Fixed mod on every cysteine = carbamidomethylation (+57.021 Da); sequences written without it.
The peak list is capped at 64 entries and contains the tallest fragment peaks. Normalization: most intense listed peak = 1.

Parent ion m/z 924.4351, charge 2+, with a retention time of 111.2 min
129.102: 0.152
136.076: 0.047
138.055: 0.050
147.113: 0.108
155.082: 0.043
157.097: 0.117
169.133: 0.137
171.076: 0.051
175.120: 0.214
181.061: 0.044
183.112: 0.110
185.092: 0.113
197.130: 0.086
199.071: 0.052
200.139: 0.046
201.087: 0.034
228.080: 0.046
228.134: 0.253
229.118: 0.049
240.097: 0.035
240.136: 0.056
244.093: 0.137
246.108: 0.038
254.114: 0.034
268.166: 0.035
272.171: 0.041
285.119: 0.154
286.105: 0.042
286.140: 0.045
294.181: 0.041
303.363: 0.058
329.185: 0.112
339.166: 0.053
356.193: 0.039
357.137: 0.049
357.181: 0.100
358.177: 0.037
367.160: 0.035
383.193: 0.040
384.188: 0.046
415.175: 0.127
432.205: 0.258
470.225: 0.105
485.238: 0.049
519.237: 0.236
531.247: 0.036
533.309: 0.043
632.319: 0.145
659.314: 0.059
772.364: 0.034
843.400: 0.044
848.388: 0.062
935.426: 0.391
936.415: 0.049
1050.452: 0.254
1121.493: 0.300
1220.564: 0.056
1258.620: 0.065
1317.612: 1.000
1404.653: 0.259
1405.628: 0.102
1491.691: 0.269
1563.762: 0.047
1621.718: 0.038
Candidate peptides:
1) AGVESSPVADSSELSPCR, secure
Calculated monoisotopic mass: 1846.8367 Da
Precursor mass error: +10.2 ppm
Matched intensity: 73%
Bond coverage: 13 of 17
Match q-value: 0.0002
Organism: Felis catus
Residues whose order the peaks leave open: A1-V3, S12-E13, P16-C17
Annotation:
175.120  y1
432.205  y3
519.237  y4
632.319  y5
848.388  y7
935.426  y8
1050.452  y9
1121.493  y10
1220.564  y11
1317.612  y12
659.314  y12^2
1404.653  y13
1491.691  y14
228.134  b3
357.181  b4
531.247  b6
415.175  y3-NH3
339.166  b4-H2O
200.139  a3
329.185  a4
129.102  GV-CO internal
157.097  GV internal
169.133  PV-CO internal
185.092  SP internal
197.130  PV internal
229.118  VE internal
268.166  PVA internal
286.140  GVE internal
383.193  PVAD internal
470.225  PVADS internal

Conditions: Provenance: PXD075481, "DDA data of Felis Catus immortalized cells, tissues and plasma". organism=Felis catus. Experimental condition: material: brain tissue; health: healthy. The digest was prepared with trypsin. Fragmentation: HCD; instrument: Q Exactive HF.